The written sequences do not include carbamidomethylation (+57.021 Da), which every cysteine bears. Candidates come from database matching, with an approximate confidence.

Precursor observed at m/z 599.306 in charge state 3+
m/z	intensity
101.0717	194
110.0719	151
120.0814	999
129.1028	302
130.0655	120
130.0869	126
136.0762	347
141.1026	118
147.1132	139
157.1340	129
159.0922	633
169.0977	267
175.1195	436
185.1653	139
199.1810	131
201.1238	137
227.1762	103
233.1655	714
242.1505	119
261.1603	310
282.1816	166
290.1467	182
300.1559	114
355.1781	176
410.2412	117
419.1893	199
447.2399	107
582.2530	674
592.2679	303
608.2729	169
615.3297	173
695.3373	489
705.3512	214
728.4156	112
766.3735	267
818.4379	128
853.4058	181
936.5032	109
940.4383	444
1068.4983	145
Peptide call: FIWPAIQSSALYEDR
ID confidence: 99%
Lower-ranked matches: n/a
Molecular formula: C84H122N20O24; Theoretical neutral mass: 1794.8941 Da; Explained intensity: 75%; Cleavages seen: 12 of 14; Protein: Argininosuccinate synthase (ASS1, P00966); Protein's organism: Homo sapiens
Assignments: imm(F) 120.08 | a2 233.17 | y4 582.25 | imm(W) 159.09 | y5 695.34 | y8 940.44 | y1 175.12 | imm(Y) 136.08 | b2 261.16 | internal-PA 169.10 | y6 766.37 | y3 419.19 | imm(Q) 101.07 | y2 290.15 | y7 853.41 | internal-WPA 355.18 | b5 615.33 | internal-PAI 282.18 | y9 1068.50 | internal-IQ 242.15 | internal-PA-CO 141.10 | internal-PAIQ 410.24 | b6 728.42 | b3 447.24

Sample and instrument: The sample originates from Homo sapiens. The experiment used HCD for fragmentation.